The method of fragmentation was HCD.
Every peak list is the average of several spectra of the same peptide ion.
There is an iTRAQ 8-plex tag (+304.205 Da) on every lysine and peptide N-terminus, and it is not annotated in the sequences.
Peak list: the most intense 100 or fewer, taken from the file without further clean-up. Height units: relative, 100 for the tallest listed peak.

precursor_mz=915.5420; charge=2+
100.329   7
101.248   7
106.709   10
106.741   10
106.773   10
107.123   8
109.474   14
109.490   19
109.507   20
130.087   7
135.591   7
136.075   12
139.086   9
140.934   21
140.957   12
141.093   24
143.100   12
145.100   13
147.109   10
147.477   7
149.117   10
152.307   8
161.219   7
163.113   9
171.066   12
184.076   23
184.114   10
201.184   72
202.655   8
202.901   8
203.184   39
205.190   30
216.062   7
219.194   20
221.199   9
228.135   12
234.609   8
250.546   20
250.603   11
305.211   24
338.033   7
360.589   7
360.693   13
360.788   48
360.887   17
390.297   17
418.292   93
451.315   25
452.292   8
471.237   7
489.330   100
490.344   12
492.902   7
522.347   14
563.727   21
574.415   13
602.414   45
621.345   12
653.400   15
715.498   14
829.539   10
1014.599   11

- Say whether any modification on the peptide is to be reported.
  Nope.

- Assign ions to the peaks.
  y1 +K 451.315, y2 +A 522.347, b1 +I 418.292, b2 +A 489.330, b3 +I 602.414, b4 +L 715.498, b5 +N 829.539, a1 390.297, a3 574.415, imm(Y) 136.075, cleaved tag 305.211

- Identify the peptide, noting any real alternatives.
  IAILNANYMAK (near certain, 99%)

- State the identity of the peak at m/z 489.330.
  The peak at m/z 489.330 comes from b2, that is, the first 2 residues (IA), charge 1+.

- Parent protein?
  Glycine dehydrogenase (decarboxylating) 1, mitochondrial (GLDP1, Q94B78), residues 855 to 865 (other genes whose proteins hold it: 1).

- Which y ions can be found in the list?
  y1 and y2.